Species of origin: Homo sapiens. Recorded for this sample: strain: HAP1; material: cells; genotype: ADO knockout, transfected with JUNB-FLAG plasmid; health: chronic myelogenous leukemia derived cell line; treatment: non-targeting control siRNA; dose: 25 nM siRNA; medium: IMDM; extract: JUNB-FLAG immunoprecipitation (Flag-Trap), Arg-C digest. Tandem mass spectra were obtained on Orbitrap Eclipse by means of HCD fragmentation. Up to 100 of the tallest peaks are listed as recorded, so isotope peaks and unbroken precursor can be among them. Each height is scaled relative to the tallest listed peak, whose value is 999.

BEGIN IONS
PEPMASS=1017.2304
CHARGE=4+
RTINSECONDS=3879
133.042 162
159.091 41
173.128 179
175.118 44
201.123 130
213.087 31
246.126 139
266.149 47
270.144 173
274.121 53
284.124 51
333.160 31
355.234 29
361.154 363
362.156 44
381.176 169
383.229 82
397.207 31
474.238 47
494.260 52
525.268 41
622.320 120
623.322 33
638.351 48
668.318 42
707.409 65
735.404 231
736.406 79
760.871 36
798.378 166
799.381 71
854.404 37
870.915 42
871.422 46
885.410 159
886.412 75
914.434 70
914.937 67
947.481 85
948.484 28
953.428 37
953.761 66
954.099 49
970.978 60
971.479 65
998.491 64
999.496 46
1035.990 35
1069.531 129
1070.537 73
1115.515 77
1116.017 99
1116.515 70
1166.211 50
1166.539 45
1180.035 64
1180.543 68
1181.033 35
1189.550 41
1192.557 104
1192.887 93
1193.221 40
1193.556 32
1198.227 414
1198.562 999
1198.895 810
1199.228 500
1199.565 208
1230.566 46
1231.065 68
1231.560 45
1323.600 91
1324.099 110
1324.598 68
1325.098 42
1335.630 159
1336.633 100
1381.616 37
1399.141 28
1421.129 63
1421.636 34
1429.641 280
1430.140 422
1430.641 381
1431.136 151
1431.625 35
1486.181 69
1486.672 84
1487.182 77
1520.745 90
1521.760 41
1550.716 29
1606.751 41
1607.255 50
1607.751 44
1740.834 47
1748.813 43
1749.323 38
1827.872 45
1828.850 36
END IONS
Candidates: {"TVC[+57.0215]LPPADLQLPDWTEC[+57.0215]ELSGYGKHEALSPFYSER": "almost certain"}
PTMs: carbamidomethylation on C3 and carbamidomethylation on C17
Molecular formula: C181H269N45O58S2
Monoisotopic mass: 4064.8925 Da
Bonds covered: 21 of 34
Source protein: Tissue-type plasminogen activator (PLAT, P00750)
Residues: 428-462
Peak labels:
133.042  C(cam) immonium
159.091  W immonium
173.128  a2
175.118  y1
201.123  b2
213.087  int. PD
246.126  int. C[+57.0215]L-CO
266.149  int. PPA
274.121  int. C[+57.0215]L
284.124  int. PAD
333.160  a3
355.234  int. LQL
361.154  b3
362.156  b3 isotope
381.176  int. PPAD
397.207  int. PADL
474.238  b4
494.260  int. PPADL
525.268  int. PADLQ
622.320  int. PPADLQ
623.322  int. PPADLQ isotope
638.351  int. PADLQL
668.318  y11^2+
760.871  y13^2+
798.378  y6
799.381  y6 isotope
854.404  b8
870.915  y15^2+
871.422  y15^2+ isotope
885.410  y7
886.412  y7 isotope
914.434  y16^2+
914.937  y16^2+ isotope
953.428  y24^3+
953.761  y24^3+ isotope
954.099  y24^3+ 2nd isotope
970.978  y17^2+
971.479  y17^2+ isotope
998.491  y8
999.496  y8 isotope
1069.531  y9
1070.537  y9 isotope
1115.515  y19^2+
1116.017  y19^2+ isotope
1116.515  y19^2+ 2nd isotope
1180.035  y20^2+
1180.543  y20^2+ isotope
1198.227  y31^3+
1198.562  y10
1199.565  y10 isotope
1230.566  y21^2+
1231.065  y21^2+ isotope
1231.560  y21^2+ 2nd isotope
1323.600  y22^2+
1324.099  y22^2+ isotope
1324.598  y22^2+ 2nd isotope
1325.098  y22^2+ 3rd isotope
1335.630  y11
1336.633  y11 isotope
1421.129  y24-NH3^2+
1421.636  y24-NH3^2+ isotope
1429.641  y24^2+
1430.140  y24^2+ isotope
1430.641  y24^2+ 2nd isotope
1431.136  y24^2+ 3rd isotope
1486.181  y25^2+
1486.672  y25^2+ isotope
1487.182  y25^2+ 2nd isotope
1520.745  y13
1521.760  y13 isotope
1606.751  y27^2+
1607.255  y27^2+ isotope
1607.751  y27^2+ 2nd isotope
1740.834  y15
1827.872  y16